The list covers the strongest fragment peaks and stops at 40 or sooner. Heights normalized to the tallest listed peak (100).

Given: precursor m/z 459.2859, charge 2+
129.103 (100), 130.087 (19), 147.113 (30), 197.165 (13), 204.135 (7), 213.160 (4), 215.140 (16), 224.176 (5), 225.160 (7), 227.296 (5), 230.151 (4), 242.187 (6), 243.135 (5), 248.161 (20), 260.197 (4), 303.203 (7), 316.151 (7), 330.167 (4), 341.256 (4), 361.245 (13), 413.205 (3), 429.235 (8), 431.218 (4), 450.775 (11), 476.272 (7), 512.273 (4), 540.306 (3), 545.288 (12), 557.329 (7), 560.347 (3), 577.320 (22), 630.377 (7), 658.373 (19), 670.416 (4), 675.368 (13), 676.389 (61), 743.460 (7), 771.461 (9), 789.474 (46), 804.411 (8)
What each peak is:
| m/z | ion |
|---|---|
| 147.113 | y1 +K |
| 260.197 | y2 +I |
| 476.272 | y4 +ES |
| 676.389 | y6 +TV |
| 789.474 | y7 +I |
| 242.187 | b2 +KI |
| 658.373 | b6 |
| 771.461 | b7 +I |
| 129.103 | y1-H2O |
| 130.087 | y1-NH3 |
| 557.329 | y5-H2O |
| 224.176 | b2-H2O |
| 225.160 | b2-NH3 |
| 450.775 | parent-NH3^2+ |
| 215.140 | internal IT |
| 316.151 | internal VES |
| 330.167 | internal TVE |
| 429.235 | internal VESI |
Best candidate: KITVESIK
ID confidence: 75%
Competing matches: KIVTESIK [15%]
Two adjacent residues could be the other way round.
Observed mass: 916.557 Da

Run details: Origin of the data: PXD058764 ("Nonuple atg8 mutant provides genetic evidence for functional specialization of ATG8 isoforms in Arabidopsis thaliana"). Sample species: Arabidopsis thaliana. Experimental condition: strain: Col-0; material: seedlings, 7-day-old; extract: streptavidin pull-down of biotinylated proteins, on-bead trypsin digest. The peptides come from proteins digested with trypsin. The fragmentation method was HCD, and the measurements were made on Orbitrap Exploris 480.